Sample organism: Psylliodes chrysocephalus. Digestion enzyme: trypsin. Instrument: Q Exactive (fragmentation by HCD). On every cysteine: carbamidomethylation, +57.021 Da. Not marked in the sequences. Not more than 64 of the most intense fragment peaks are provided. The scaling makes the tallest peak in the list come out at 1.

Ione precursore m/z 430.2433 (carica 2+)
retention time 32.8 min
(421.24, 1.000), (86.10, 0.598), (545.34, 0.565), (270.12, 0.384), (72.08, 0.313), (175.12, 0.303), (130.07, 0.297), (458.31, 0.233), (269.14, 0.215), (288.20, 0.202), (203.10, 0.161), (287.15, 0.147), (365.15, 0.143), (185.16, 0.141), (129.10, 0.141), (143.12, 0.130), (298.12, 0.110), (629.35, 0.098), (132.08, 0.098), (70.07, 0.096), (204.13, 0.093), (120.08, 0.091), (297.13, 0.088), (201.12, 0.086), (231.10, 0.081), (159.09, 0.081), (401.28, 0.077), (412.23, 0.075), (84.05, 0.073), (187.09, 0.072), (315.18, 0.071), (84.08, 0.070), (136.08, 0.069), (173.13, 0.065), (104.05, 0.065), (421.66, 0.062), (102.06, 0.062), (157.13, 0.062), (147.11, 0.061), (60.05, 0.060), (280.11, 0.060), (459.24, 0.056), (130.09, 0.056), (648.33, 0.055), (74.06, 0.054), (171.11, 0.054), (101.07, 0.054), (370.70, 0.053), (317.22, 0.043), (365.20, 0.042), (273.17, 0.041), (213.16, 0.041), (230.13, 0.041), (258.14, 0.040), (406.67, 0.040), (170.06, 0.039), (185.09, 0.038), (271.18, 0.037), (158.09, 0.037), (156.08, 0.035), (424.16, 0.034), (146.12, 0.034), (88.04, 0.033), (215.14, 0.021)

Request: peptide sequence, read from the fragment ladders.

From precursor m/z 430.2433 and charge 2+, the neutral mass comes to 858.472 Da.

y ladder, read from the C-terminal end, beginning with water plus a proton (19.018):
y1 175.12: +156.10 = R
y2 288.20: +113.08 = L/I
y3 401.28: +113.08 = L/I
y4 458.31: +57.03 = G
y5 545.34: +87.03 = S
Intact peptide (MH+) less the final y ion: 314.14 = a gap, perhaps Q + W

Result: <314.14>SGLLR, incomplete where a mass is shown. I and L are not distinguished.

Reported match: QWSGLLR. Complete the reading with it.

Gap 314.14 -> QW (314.138)
Calculated mass 858.471 Da; observed 858.472 Da.

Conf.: very high, 99%
Ion assignments:
60.05: imm. S
84.05: imm. Q-NH3
86.10: imm. L/I
101.07: a1
143.12: int GL-CO
158.09: y1-NH3
159.09: imm. W
171.11: int GL
175.12: y1
258.14: int SGL
271.18: y2-NH3
273.17: y5++
287.15: a2
288.20: y2
297.13: b2-H2O
298.12: b2-NH3
401.28: y3
421.24: precursor-H2O++
458.31: y4
545.34: y5